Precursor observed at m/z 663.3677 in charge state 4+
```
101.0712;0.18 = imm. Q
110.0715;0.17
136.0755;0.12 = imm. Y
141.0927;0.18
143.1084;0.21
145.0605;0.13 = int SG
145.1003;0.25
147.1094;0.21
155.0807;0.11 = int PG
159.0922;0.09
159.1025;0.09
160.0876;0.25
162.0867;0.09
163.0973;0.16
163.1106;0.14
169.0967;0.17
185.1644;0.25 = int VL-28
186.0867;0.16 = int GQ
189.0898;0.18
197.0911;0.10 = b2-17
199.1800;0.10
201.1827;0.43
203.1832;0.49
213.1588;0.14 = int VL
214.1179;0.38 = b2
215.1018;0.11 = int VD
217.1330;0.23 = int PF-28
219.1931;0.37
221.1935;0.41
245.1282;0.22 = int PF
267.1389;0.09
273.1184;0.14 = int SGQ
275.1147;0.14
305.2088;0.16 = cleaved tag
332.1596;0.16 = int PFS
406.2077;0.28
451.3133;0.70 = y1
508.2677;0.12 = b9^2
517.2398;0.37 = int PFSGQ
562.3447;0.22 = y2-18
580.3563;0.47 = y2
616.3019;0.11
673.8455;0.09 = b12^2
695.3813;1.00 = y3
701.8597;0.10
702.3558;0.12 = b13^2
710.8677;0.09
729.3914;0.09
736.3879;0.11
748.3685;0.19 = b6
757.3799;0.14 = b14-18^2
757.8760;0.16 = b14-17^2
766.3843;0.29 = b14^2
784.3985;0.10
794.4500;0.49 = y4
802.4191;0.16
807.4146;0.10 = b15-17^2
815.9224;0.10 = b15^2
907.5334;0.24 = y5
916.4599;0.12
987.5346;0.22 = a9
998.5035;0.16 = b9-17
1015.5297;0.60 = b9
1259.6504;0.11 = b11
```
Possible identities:
* VNTNYRPGLPFSGQVLLVDEK(itraq8), 0.99
Modified residues: an iTRAQ 8-plex tag on K21; Molecular formula: C113[13C]7H192N31[15N]O35; Calculated mass: 2649.4433 Da; Intensity explained: 61%; Bond coverage: 13 of 20; Observed mass: 2649.442 Da; Stretches of unproven order: V1-N2, T3-R6, P7-L9, P10-F11

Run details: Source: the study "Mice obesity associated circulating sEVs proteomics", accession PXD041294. The study asks how obesity changes the protein cargo of circulating small extracellular vesicles (sEVs) and how this affects breast cancer. Plasma sEVs from C57BL/6 mice fed a high fat diet or a matched control diet (4 female and 4 male each) were profiled by iTRAQ 8-plex quantitative proteomics, with all groups pooled into one labelled mixture. The digesting enzyme was trypsin. The instrument used was Q Exactive.